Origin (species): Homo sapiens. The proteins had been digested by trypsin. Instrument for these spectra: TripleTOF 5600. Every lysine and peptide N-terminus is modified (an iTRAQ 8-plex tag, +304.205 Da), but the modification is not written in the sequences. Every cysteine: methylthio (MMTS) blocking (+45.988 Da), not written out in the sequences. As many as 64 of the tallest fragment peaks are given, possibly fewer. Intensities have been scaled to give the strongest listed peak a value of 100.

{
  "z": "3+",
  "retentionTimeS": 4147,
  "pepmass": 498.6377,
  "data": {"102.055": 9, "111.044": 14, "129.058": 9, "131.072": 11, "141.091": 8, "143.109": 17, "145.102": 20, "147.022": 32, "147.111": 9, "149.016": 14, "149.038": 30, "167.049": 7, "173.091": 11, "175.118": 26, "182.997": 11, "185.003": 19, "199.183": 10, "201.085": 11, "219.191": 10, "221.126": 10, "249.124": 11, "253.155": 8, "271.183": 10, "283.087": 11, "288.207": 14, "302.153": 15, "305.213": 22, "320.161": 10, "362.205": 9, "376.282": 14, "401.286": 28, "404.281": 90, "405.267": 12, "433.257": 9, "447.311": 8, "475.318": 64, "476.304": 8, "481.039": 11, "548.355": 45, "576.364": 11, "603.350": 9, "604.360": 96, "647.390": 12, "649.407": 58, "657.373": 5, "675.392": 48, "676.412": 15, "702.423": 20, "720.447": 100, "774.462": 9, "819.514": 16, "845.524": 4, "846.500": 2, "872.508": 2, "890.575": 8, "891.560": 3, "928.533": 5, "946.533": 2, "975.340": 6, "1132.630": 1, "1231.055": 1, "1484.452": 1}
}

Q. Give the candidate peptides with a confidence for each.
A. VAEAVATFLIR
Probability: 99%

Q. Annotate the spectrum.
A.
E immonium: 102.055
internal AT: 173.091
y1: 175.118
internal AE: 201.085
internal TF: 249.124
y2: 288.207
intact tag: 305.213
internal ATF: 320.161
internal TFL: 362.205
a1: 376.282
y3: 401.286
b1: 404.281
b2: 475.318
y4: 548.355
a3: 576.364
b3: 604.360
y5: 649.407
b4: 675.392
y6-H2O: 702.423
y6: 720.447
b5: 774.462
y7: 819.514
b7-H2O: 928.533
b7: 946.533

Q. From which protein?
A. Protein phosphatase methylesterase 1 (PPME1, Q9Y570), residues 359 to 369.

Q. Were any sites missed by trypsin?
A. Missed cleavages: none.

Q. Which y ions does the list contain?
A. y1, y2, y3, y4, y5, y6 and y7.

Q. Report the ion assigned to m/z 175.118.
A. At m/z 175.118: y1, corresponding to the last residue (R), charge 1+.